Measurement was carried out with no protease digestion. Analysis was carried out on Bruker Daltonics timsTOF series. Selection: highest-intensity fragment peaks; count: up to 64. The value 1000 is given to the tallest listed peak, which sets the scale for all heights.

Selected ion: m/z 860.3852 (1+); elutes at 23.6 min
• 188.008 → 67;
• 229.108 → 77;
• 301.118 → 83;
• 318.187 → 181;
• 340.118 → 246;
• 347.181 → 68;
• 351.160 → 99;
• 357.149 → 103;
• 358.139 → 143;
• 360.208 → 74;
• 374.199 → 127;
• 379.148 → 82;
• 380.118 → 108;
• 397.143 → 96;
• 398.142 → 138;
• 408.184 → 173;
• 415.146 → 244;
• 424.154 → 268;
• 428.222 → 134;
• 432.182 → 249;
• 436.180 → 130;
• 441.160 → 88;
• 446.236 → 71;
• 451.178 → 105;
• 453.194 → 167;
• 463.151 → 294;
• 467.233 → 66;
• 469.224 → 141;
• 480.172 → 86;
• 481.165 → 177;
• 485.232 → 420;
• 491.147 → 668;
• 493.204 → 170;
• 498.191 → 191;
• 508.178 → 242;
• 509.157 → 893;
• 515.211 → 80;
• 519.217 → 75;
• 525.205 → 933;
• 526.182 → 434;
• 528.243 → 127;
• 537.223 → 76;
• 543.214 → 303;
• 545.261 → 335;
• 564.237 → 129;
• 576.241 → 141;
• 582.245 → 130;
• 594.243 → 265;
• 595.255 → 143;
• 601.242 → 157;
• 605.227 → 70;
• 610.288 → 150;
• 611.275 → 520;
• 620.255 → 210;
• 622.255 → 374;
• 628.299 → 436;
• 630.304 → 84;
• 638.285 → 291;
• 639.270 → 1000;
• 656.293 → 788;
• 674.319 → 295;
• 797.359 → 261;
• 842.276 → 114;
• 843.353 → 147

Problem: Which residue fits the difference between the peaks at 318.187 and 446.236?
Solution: Taking the difference yields 128.049, in agreement with glutamine (Q), residue mass 128.059.

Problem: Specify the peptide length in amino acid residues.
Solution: Length: 8 residues.

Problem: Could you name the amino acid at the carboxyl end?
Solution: Tryptophan, i.e. W.

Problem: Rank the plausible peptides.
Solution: GEGNGQIW
Estimated probability: 0.99
Could also be: none

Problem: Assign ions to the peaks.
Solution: 318.187 y2 | 340.118 b4-H2O | 357.149 internal GNGQ | 358.139 b4 | 397.143 b5-H2O | 415.146 b5 | 428.222 y3-H2O | 446.236 y3 | 515.211 a6 | 525.205 b6-H2O | 526.182 b6-NH3 | 543.214 b6 | 628.299 a7 | 638.285 b7-H2O | 639.270 b7-NH3 | 656.293 b7 | 674.319 y6 | 843.353 precursor-NH3